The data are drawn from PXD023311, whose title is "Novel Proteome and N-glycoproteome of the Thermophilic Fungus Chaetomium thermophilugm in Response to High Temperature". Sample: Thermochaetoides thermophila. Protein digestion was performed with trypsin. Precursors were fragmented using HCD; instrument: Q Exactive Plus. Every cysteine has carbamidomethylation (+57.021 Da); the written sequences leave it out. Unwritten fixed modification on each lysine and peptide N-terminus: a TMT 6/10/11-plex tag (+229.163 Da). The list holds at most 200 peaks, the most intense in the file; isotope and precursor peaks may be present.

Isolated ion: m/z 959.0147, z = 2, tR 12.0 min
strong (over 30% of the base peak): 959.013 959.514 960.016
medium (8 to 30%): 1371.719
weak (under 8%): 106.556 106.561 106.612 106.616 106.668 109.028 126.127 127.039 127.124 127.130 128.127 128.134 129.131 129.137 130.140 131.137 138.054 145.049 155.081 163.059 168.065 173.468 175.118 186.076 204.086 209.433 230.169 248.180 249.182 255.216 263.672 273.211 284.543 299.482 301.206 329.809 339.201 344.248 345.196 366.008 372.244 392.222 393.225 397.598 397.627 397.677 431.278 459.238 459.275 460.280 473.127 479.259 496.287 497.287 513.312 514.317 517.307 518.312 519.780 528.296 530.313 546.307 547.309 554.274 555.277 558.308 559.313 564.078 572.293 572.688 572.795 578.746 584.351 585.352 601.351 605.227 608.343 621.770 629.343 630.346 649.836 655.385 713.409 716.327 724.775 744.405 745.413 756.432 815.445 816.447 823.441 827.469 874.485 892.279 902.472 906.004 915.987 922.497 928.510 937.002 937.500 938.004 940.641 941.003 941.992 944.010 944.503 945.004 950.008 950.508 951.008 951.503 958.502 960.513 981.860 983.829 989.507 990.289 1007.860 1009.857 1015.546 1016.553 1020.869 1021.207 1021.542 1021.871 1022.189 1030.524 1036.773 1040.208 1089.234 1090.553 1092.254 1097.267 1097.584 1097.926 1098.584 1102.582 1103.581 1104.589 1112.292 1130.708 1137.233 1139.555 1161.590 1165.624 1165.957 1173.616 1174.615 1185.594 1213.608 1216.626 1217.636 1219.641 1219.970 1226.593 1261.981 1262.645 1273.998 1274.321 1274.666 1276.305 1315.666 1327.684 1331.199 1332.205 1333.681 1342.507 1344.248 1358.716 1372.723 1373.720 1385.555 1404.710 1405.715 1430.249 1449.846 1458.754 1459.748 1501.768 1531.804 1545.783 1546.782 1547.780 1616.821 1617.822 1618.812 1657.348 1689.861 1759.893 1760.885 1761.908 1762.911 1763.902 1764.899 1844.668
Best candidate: AASSPTASSTATAAPGIAR
Confidence in the match: secure
PTMs: only the fixed ones
Formula: C77[13C]4H138N23[15N]O29
Calculated mass: 1916.0166 Da
Error: -0.9 ppm
Explained intensity: 72%
Bond coverage: 16 of 18
Organism: Chaetomium thermophilum
Precursor neutral mass: 1916.015 Da
Order taken from the database: G16-A18
Assigned peaks: 959.01 is precursor++, 959.51 is precursor++ iso1, 960.02 is precursor++ iso2, 1371.72 is y15, 546.31 is b4, 459.28 is b3, 230.17 is tag ion, 127.12 is reporter ion, 1372.72 is y15 iso1, 127.13 is reporter ion, 126.13 is reporter ion, 372.24 is b2, 950.01 is precursor-H2O++, 128.13 is reporter ion, 301.21 is b1, 129.13 is reporter ion, 175.12 is y1, 128.13 is reporter ion, 1404.71 is b14, 1458.75 is y16, 950.51 is precursor-H2O++ iso1, 513.31 is y5, 273.21 is a1, 1545.78 is y17, 518.31 is a4, 1617.82 is y18 iso1, 1102.58 is y12, 1546.78 is y17 iso1, 951.01 is precursor-H2O++ iso2, 344.25 is a2, 1373.72 is y15 iso2, 129.14 is reporter ion, 496.29 is y5-NH3, 1405.72 is b14 iso1, 1459.75 is y16 iso1, 1173.62 is y13, 1333.68 is b13, 130.14 is reporter ion, 584.35 is y6, 1262.65 is b12, 960.51 is precursor++ iso3, 547.31 is b4 iso1, 1616.82 is y18, 1015.55 is y11, 1103.58 is y12 iso1, 131.14 is reporter ion, 815.45 is b7, 528.30 is b4-H2O, 655.39 is y7, 951.50 is precursor-H2O++ iso3, 902.47 is b8, 989.51 is b9, 339.20 is APGI internal, 431.28 is a3, 1161.59 is b11, 460.28 is b3 iso1, 1174.62 is y13 iso1, 514.32 is y5 iso1, 744.41 is b6, 585.35 is y6 iso1, 816.45 is b7 iso1, 827.47 is y9, 928.51 is y10, 1618.81 is y18 iso2, 1274.67 is y14, 756.43 is y8, 1315.67 is b13-H2O, 1016.55 is y11 iso1, 1547.78 is y17 iso2, 497.29 is y5-NH3 iso1, 155.08 is PG internal, 1104.59 is y12 iso2, 874.49 is a8, 745.41 is b6 iso1, 1090.55 is b10, 1501.77 is b15